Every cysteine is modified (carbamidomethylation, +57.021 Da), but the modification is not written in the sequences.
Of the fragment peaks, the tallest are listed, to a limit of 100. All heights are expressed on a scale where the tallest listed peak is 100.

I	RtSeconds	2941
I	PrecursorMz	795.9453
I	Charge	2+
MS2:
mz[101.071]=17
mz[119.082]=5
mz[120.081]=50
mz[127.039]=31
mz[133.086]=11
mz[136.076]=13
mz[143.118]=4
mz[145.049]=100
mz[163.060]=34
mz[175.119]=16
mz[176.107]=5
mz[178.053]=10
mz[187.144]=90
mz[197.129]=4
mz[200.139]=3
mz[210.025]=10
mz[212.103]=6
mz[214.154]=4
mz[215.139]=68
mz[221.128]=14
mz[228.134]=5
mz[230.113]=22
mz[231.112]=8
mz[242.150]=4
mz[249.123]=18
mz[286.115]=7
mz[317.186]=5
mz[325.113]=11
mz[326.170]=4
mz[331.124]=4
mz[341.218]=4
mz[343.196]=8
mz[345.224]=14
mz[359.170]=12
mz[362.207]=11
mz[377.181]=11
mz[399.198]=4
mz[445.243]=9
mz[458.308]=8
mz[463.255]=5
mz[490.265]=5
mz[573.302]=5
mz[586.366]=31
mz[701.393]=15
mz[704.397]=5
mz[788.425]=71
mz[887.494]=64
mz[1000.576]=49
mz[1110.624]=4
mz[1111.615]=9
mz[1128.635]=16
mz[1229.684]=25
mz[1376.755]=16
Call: TLFTQLVSDQLGLR, probability 99%
Formula: C71H119N19O22 | Calculated monoisotopic mass: 1589.8777 Da | Precursor mass error: -1.0 ppm | Bonds covered: 11 of 13 | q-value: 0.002
Labelled peaks:
m/z 101.071: Q immonium
m/z 120.081: F immonium
m/z 175.119: y1
m/z 187.144: a2
m/z 197.129: b2-H2O
m/z 212.103: internal TQ-H2O
m/z 214.154: internal QL-CO
m/z 215.139: b2
m/z 221.128: internal FT-CO
m/z 230.113: internal TQ
m/z 231.112: internal FT-H2O
m/z 242.150: internal QL
m/z 249.123: internal FT
m/z 331.124: internal SDQ
m/z 341.218: internal QLV
m/z 343.196: internal TQL
m/z 345.224: y3
m/z 359.170: internal FTQ-H2O
m/z 362.207: b3
m/z 377.181: internal FTQ
m/z 445.243: b4-H2O
m/z 458.308: y4
m/z 463.255: b4
m/z 490.265: internal LFTQ
m/z 573.302: b5-H2O
m/z 586.366: y5
m/z 701.393: y6
m/z 704.397: b6
m/z 788.425: y7
m/z 887.494: y8
m/z 1000.576: y9
m/z 1110.624: y10-H2O
m/z 1111.615: y10-NH3
m/z 1128.635: y10
m/z 1229.684: y11
m/z 1376.755: y12

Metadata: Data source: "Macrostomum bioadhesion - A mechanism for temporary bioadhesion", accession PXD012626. Sample from Macrostomum lignano. Sample details: strain: DV1; material: adhesive footprints. Digestion enzyme: trypsin. Measured on Q Exactive (HCD).